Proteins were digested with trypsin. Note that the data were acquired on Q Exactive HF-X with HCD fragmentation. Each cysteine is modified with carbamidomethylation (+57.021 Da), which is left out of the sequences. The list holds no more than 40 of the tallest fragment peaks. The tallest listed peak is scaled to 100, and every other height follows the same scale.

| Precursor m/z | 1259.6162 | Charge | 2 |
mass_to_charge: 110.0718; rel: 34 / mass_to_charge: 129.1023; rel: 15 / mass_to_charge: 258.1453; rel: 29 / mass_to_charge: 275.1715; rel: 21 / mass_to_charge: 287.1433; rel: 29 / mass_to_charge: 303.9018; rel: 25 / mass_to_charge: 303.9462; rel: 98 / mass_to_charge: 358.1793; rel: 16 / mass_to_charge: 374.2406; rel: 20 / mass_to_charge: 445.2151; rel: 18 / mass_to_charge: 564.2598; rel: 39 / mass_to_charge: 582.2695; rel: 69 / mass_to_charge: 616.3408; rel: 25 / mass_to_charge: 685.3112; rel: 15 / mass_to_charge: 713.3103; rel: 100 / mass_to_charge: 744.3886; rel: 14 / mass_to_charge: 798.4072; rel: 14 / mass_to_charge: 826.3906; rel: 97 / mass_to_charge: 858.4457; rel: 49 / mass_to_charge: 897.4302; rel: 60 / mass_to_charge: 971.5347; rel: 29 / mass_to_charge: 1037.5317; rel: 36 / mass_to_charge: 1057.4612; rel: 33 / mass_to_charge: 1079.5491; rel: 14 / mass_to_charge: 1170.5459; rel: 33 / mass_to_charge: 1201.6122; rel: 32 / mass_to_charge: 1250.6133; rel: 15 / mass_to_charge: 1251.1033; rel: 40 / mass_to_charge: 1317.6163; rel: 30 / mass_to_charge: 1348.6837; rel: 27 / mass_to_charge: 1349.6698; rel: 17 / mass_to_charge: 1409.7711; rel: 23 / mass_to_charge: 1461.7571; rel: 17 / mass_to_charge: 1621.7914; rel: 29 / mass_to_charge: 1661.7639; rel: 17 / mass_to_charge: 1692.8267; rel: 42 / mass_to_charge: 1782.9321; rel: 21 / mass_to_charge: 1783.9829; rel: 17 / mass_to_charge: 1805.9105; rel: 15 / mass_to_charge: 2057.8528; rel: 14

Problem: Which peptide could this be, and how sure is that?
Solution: (+42.01)-MIASHMIACLFTELNQNQVQK - 99%

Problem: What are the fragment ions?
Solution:
ion	m/z
y2	275.1715
y3	374.2406
y5	616.3408
y6	744.3886
y7	858.4457
y8	971.5347
y10	1201.6122
y11	1348.6837
y12	1461.7571
y13	1621.7914
y14	1692.8267
y15	1805.9105
y17(2+)	1037.5317
b2	287.1433
b3	358.1793
b4	445.2151
b5	582.2695
b6	713.3103
b7	826.3906
b8	897.4302
b9	1057.4612
b10	1170.5459
b11	1317.6163
y1-H2O	129.1023
y2-NH3	258.1453
b5-H2O	564.2598
a6	685.3112
parent-H2O(2+)	1250.6133
parent-NH3(2+)	1251.1033
immonium H	110.0718

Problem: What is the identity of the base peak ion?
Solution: It is b6 at m/z 713.3103: the first 6 residues (MIASHM), charge 1+.

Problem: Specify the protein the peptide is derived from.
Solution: Hexokinase-2 (Hk2, O08528), residues 1 to 21.

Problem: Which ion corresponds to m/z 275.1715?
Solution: The m/z 275.1715 peak is y2, meaning the last 2 residues (QK), charge 1+.

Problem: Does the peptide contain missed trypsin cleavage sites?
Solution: No site was missed.